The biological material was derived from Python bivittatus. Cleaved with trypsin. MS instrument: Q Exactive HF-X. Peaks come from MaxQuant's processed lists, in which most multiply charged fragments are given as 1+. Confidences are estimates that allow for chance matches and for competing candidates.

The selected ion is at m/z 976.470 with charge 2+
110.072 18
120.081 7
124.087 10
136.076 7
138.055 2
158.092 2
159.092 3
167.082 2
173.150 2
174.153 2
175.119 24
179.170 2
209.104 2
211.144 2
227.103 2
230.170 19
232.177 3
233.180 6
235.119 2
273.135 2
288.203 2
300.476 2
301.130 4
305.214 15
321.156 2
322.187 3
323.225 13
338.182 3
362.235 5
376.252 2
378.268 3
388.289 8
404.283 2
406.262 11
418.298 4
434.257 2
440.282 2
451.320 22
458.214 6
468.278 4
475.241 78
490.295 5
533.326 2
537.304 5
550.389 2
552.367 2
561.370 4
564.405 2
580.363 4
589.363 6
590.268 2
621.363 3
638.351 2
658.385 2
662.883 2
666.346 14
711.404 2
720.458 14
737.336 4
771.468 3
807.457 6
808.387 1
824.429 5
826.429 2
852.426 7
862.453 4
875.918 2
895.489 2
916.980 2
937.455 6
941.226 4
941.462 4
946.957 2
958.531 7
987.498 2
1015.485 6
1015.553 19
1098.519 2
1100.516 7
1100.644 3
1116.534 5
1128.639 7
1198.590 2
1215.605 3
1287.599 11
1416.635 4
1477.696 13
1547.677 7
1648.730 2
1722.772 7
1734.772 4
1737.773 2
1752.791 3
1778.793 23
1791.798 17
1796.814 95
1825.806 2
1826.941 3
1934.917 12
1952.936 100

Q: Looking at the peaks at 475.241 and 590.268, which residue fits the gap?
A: The distance between the peaks is 115.027, which fits the residue mass of aspartate (D), 115.027.

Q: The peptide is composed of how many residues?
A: It contains 12 residues.

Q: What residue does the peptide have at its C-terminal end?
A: R, that is, arginine.

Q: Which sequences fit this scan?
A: [+304.2071]-TMEWYTVFDHYR
Confidence: 99%
Other possibilities: none

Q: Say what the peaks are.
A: y_3 at 475.241, y_1 at 175.119, immonium H at 110.072, cleaved tag at 305.214, b_3 at 666.346, b_9 at 1477.696, b_1 at 406.262, y_8 at 1100.516, b_4 at 852.426, immonium Y at 136.076, immonium F at 120.081, b_5 at 1015.485, y_3-NH3 at 458.214, y_7 at 937.455, b_6 at 1116.534, b_2 at 537.304, a_4 at 824.429, y_5 at 737.336, y_2 at 338.182, immonium W at 159.092, b_7 at 1215.605, a_1 at 378.268, a_5 at 987.498, y_1-NH3 at 158.092, a_3 at 638.351, y_2-NH3 at 321.156, y_4 at 590.268, b_6-H2O at 1098.519

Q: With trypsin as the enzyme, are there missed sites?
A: No, none.